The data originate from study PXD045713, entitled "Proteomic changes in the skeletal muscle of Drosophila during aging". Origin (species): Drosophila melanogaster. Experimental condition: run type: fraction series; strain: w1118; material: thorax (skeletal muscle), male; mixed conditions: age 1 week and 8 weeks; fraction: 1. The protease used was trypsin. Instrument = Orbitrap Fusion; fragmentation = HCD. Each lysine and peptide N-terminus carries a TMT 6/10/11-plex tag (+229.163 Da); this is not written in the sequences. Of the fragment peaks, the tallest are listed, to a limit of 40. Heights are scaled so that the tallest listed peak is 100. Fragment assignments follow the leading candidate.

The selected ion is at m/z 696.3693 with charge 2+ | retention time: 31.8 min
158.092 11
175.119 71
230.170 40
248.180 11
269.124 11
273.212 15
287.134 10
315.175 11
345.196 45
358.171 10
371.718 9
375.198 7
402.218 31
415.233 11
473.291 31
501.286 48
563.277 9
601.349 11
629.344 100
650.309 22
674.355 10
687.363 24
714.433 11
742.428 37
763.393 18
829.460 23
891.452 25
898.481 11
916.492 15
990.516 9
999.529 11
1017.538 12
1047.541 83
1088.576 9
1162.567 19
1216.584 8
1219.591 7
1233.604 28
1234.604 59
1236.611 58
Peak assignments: {"b4": 629.344, "y10": 1047.541, "y1": 175.119, "b3": 501.286, "b1": 345.196, "cleaved tag": 230.170, "b5": 742.428, "a3": 473.291, "b2": 402.218, "y8": 891.452, "precursor-18(2+)": 687.363, "b6": 829.460, "y6": 650.309, "y7": 763.393, "b7": 916.492, "b8": 1017.538, "b7-18": 898.481, "y1-17": 158.092, "a5": 714.433, "a4": 601.349, "b8-18": 999.529, "y2-17": 287.134, "y3-17": 358.171, "b9": 1088.576, "y5": 563.277, "y9": 990.516, "y3": 375.198}
First choice: DGVQISSTAER (prob. 0.99)
Mods: only the fixed ones
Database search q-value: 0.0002
From protein: Titin (sls, Q9I7U4)
Taxon: Drosophila melanogaster
Order taken from the database: none